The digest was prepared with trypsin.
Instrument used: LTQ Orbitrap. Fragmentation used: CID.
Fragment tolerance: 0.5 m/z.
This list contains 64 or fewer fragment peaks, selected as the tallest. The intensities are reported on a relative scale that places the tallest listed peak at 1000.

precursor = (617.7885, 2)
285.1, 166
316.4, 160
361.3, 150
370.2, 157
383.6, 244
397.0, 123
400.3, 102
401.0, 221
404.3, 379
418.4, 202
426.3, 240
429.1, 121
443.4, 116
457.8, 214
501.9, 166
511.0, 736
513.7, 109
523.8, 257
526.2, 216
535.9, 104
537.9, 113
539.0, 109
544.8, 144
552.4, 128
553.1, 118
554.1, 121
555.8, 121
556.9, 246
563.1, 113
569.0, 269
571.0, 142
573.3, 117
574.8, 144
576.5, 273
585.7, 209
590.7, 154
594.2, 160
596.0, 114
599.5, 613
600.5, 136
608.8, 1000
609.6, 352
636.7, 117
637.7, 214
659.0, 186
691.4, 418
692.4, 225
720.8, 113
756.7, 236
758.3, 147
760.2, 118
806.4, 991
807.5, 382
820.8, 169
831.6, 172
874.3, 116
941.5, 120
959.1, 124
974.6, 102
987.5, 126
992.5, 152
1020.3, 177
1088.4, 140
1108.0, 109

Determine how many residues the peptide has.
A total of 11 residues.

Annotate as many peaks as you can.
- 404.3: y3
- 576.5: y5
- 691.4: y6
- 806.4: y7
- 511.0: y9 2+
- 429.1: b4
- 831.6: b8
- 1088.4: b10
- 526.2: b5-H2O
- 941.5: b9-H2O
- 608.8: p-H2O 2+
- 692.4: y6 13C
- 807.5: y7 13C

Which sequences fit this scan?
* VDTLDDGDKEK: 0.99

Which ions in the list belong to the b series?
b4, b8 and b10.

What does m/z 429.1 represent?
m/z 429.1 is due to b4, that is, the first 4 residues (VDTL), charge 1+.